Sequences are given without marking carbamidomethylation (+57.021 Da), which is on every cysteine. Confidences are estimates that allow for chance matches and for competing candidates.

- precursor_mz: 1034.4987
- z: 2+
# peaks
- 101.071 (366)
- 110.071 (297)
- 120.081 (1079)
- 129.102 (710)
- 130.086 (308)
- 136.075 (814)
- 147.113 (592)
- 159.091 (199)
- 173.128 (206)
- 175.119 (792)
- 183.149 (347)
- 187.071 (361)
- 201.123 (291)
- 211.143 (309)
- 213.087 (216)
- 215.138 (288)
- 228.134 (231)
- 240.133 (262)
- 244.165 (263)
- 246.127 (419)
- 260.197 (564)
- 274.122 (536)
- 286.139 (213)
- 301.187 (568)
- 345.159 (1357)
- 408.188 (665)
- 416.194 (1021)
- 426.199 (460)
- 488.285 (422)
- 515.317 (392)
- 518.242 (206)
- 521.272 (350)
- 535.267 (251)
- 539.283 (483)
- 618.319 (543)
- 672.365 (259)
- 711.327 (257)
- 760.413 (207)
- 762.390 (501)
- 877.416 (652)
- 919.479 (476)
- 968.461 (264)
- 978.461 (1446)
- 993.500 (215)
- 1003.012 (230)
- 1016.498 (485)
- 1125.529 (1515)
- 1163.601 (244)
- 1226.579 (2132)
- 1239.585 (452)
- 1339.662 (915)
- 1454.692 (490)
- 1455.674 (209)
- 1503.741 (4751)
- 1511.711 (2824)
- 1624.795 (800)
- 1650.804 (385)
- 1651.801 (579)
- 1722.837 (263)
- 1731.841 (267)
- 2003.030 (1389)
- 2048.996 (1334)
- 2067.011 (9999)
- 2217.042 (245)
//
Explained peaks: y1 +R = 175.119, y6 = 762.390, y7 +D = 877.416, y8 +T = 978.461, y9 +F = 1125.529, y10 +T = 1226.579, y11 +L = 1339.662, y12 +D = 1454.692, y13 +G = 1511.711, y14 +L = 1624.795, b2 +EG = 187.071, b3 +V = 286.139, b5-H2O = 426.199, b6-H2O = 539.283, b8-H2O = 711.327, F immonium = 120.081, W immonium = 159.091
Candidate: EGVGTLGDLTFTDNSSWIR - 0.99
Modified residues: none; Chemical formula: C90H138N24O32; Error: -3.9 ppm; Bonds covered: 12 of 18; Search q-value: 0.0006; Precursor neutral mass: 2066.983 Da

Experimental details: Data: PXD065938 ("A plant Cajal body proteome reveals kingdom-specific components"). Species sampled: Nicotiana benthamiana. Recorded for this sample: material: leaf nuclear fractions and isolated Cajal bodies; extract: fluorescence-activated sorted nuclei and particles, crosslink reversed; method: label-free, Orbitrap Exploris 480, top20 HCD; pooled peak list. The proteins underwent trypsin digestion. Charge deconvolution was applied to those fragments whose charge was readable.